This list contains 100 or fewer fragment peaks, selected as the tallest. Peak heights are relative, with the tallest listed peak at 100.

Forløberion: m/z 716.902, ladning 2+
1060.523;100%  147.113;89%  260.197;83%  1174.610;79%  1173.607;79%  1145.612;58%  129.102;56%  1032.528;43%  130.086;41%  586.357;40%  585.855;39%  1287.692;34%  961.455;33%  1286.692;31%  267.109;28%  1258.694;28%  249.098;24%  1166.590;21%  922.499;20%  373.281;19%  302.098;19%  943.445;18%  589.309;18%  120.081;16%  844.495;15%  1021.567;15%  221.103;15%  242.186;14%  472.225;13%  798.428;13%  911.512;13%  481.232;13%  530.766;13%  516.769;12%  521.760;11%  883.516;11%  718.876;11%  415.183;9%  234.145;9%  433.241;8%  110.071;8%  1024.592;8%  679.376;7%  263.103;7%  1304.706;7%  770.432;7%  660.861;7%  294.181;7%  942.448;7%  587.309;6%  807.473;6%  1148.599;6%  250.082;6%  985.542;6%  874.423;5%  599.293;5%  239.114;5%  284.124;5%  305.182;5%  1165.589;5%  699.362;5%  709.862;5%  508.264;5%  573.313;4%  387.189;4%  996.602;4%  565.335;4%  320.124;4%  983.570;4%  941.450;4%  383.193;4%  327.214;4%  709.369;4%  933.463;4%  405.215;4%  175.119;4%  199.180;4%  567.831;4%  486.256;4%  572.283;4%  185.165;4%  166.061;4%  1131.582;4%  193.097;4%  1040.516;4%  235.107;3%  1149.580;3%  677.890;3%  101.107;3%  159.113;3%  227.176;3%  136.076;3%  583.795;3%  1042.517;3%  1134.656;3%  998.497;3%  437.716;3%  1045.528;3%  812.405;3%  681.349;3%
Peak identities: 147.11 (y1 +K), 260.20 (y2 +L), 373.28 (y3 +I), 844.50 (y8), 585.86 (y11(2+) +GLR), 263.10 (b2 +FD), 320.12 (b3 +G), 589.31 (b5 +LR), 874.42 (b8 +PGM), 437.72 (b8(2+)), 961.46 (b9 +S), 481.23 (b9(2+)), 1060.52 (b10 +V), 530.77 (b10(2+)), 1173.61 (b11 +I), 587.31 (b11(2+)), 1286.69 (b12 +L), 129.10 (y1-H2O), 130.09 (y1-NH3), 242.19 (y2-H2O), 983.57 (y9-NH3), 572.28 (b5-NH3), 943.45 (b9-H2O), 472.23 (b9-H2O(2+)), 1042.52 (b10-H2O), 521.76 (b10-H2O(2+)), 235.11 (a2), 933.46 (a9), 1032.53 (a10), 1145.61 (a11), 1258.69 (a12), 199.18 (internal IL-CO), 227.18 (internal IL), 327.21 (internal GLR), 101.11 (immonium K), 120.08 (immonium F), 586.36 (y11(2+)+i), 1174.61 (b11+i), 1287.69 (b12+i)
Ranking:
1. FDGLRPGMSVILK, 99%
Modifications: none; Chemical formula: C65H109N17O17S; Theoretical neutral mass: 1431.7908 Da; Intensity explained: 70%; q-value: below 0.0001; Observed mass: 1431.789 Da; Order not fixed by the main ion series: F1-D2, L4-R5, P6-M8

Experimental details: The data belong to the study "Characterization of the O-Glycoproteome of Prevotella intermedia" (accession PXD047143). The material is from Prevotella intermedia ATCC 25611 = DSM 20706. The sample: strain: ATCC 25611. The proteins had been digested by trypsin. The measurements were made on Orbitrap Fusion Lumos.